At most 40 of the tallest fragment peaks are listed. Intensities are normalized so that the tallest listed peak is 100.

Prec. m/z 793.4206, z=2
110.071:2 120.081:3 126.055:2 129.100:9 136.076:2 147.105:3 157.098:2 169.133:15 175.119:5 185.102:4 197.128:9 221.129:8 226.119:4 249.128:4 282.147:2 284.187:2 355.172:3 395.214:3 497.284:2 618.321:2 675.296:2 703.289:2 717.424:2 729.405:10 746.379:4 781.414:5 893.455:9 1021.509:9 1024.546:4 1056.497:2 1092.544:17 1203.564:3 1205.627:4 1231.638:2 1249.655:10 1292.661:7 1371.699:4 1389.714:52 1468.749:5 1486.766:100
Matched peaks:
Imm-F 120.081
a2 169.133
y1 175.119
b2 197.128
int PPS 282.147
y5 618.321
y6 746.379
y7 893.455
y8 1021.509
y9 1092.544
y10 1205.627
y11 1292.661
y12-H2O 1371.699
y12 1389.714
y13-H2O 1468.749
y13 1486.766
Candidate: VPPSIAQFQNTLDR
P(correct): 99%
Calculated monoisotopic mass: 1584.8260 Da | Explained intensity: 72% | Backbone bonds with an ion: 10 of 13 | Stretches of unproven order: N10-D13

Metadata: Protein digestion was performed with trypsin.